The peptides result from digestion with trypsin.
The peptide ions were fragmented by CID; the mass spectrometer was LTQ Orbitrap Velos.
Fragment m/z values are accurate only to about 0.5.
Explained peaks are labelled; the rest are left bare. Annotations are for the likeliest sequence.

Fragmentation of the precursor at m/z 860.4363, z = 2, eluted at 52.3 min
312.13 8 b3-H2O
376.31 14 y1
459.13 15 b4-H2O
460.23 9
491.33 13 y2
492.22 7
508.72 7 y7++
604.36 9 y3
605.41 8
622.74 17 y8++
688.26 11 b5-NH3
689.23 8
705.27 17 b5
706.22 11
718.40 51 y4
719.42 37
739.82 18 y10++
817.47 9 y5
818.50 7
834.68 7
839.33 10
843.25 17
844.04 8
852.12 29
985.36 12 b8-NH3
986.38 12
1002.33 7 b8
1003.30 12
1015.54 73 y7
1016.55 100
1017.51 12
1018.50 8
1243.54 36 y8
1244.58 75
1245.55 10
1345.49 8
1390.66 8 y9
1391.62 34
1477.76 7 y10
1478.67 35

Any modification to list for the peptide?
Yes. To be listed: N-ethylmaleimide on C5 and a TMT 6/10/11-plex tag on K12.

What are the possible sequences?
NQSFC(+125.05)PTVNLDK(+229.16)
How sure: 99%
Runners-up: nothing close

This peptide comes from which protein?
Large ribosomal subunit protein uL15 (Rpl27a, P14115), residues 66 to 77.

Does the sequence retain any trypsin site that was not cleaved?
None.